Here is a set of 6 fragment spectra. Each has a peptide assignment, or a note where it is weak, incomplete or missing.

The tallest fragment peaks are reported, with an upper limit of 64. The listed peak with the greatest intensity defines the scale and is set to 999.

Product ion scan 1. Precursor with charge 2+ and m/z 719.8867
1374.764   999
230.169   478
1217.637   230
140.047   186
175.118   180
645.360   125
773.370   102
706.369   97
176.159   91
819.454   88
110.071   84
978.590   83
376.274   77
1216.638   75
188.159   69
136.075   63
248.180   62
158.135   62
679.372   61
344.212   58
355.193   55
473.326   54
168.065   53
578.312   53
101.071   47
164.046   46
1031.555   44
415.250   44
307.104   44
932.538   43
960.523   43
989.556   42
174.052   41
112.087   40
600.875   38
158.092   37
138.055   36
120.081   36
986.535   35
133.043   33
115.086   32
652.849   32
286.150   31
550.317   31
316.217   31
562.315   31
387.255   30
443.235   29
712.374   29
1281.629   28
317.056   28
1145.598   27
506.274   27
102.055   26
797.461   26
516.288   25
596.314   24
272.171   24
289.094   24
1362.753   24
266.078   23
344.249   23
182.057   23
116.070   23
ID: [TMT6plex]-NAYQLLGM[Oxidation]QR
Probability: 95%
Matched intensity: 32%
Precursor neutral mass: 1437.759 Da
Peaks accounted for: 230.169 tag ion, 175.118 y1, 706.369 b4, 819.454 b5, 136.075 immonium Y, 344.212 b1, 578.312 b3, 101.071 immonium Q, 1031.555 y9-CH4SO, 415.250 b2, 932.538 b6, 960.523 y8-CH4SO, 989.556 b7, 112.087 immonium R-NH3, 158.092 y1-NH3, 286.150 y2-NH3, 550.317 a3, 316.217 a1, 387.255 a2, 443.235 y4-CH4SO, 797.461 y7-CH4SO

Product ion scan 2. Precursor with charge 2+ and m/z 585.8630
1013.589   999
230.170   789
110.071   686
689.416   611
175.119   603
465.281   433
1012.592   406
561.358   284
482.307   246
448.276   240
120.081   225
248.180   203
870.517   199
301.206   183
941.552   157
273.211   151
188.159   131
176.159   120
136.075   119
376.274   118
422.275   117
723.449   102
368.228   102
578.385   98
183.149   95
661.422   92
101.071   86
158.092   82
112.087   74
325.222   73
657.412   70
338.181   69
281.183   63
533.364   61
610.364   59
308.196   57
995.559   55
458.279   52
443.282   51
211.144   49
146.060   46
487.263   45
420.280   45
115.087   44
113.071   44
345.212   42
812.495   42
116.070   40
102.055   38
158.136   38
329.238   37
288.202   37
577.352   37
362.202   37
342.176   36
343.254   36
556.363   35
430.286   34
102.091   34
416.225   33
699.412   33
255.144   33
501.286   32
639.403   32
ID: [TMT6plex]-AFLQPPIR
Probability: 95%
Matched intensity: 51%
Precursor neutral mass: 1169.711 Da
Peaks accounted for: 230.170 tag ion, 689.416 b4, 175.119 y1, 465.281 y4-NH3, 561.358 b3, 482.307 y4, 448.276 b2, 120.081 immonium F, 870.517 y7, 301.206 b1, 273.211 a1, 723.449 y6, 368.228 y3-NH3, 661.422 a4, 101.071 immonium Q, 158.092 y1-NH3, 112.087 immonium R-NH3, 533.364 a3, 610.364 y5, 308.196 internal-PPI, 420.280 a2, 288.202 y2, 577.352 parent-NH3 2+

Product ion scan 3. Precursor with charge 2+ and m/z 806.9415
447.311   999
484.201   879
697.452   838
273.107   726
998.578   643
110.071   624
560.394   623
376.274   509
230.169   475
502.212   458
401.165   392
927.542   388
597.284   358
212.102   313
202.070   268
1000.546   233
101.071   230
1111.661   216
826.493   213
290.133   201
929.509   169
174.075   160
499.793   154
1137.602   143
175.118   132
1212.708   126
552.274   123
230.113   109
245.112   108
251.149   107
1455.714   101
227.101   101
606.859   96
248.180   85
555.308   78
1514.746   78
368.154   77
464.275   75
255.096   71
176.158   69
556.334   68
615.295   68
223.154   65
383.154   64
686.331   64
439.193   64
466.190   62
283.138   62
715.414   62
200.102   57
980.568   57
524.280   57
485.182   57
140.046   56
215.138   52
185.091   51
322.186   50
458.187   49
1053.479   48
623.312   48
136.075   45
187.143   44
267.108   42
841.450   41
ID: none found
Precursor neutral mass: 1611.868 Da

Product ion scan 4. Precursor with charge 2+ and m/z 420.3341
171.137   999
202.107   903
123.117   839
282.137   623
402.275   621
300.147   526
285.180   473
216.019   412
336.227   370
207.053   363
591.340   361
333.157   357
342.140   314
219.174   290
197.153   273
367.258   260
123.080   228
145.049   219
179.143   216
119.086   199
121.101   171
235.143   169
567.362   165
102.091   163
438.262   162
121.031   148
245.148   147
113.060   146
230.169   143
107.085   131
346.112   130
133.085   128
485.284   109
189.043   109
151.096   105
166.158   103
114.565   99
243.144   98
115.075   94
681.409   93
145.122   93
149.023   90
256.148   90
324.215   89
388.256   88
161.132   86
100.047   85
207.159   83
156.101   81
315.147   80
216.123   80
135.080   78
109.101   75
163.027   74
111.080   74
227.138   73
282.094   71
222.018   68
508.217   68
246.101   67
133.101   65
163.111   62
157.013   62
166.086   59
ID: no reliable match
Precursor neutral mass: 838.654 Da

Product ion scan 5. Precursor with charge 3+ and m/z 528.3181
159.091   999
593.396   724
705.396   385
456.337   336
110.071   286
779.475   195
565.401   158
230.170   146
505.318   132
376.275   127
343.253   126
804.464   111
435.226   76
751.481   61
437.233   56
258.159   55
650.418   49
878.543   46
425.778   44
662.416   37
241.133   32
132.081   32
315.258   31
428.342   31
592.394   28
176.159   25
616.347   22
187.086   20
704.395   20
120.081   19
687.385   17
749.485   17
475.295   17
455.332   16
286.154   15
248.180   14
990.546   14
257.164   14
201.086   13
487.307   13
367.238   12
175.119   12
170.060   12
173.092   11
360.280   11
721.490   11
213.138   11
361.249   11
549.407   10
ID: [TMT6plex]-LLHWVAEEK[TMT6plex]
Probability: 99%
Matched intensity: 87%
Precursor neutral mass: 1581.932 Da
Peaks accounted for: 159.091 immonium W, 593.396 b3, 705.396 y4, 456.337 b2, 110.071 immonium H, 779.475 b4, 565.401 a3, 230.170 tag ion, 505.318 y2, 376.275 y1, 343.253 b1, 804.464 y5, 751.481 a4, 258.159 internal-WV-CO, 878.543 b5, 315.258 a1, 428.342 a2, 616.347 y3-H2O, 687.385 y4-H2O, 475.295 b6 2+, 286.154 internal-WV, 990.546 y6, 201.086 internal-AE, 487.307 y2-H2O, 173.092 internal-AE-CO

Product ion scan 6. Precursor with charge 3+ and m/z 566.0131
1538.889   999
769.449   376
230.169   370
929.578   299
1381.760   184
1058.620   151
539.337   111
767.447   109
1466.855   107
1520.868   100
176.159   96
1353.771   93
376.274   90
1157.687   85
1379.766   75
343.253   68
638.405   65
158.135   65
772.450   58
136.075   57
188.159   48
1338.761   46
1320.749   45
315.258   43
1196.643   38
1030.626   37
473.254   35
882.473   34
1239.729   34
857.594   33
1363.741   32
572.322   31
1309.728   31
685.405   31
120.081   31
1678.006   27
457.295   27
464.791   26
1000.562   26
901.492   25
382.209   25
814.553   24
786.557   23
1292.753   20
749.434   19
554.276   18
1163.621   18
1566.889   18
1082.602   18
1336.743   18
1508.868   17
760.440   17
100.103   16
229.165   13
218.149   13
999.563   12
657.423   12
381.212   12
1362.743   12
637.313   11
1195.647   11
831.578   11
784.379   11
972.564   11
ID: [TMT6plex]-LNDK[TMT6plex]EYVK[TMT6plex]
Probability: 75%
Could also be: [TMT6plex]-LNDK[TMT6plex]EVYK[TMT6plex], probability 10%; another sequence or form, probability 15%
These differ by one swap of neighbours.
Precursor neutral mass: 1695.017 Da
Peaks accounted for (top candidate): 230.169 tag ion, 929.578 b4, 1058.620 b5, 767.447 y4, 1353.771 y7, 376.274 y1, 343.253 b1, 638.405 y3, 136.075 immonium Y, 1320.749 b7, 315.258 a1, 1030.626 a5, 1239.729 y6, 572.322 b3, 457.295 b2, 1292.753 a7, 749.434 y4-H2O, 1336.743 y7-NH3

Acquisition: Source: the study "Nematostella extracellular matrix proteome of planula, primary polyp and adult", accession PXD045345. This sample is of Nematostella vectensis origin. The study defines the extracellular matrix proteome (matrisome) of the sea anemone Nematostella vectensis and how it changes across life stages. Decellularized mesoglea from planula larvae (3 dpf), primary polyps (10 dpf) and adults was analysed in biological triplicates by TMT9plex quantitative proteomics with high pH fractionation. Protein digestion was performed with trypsin. Recorded on Q Exactive.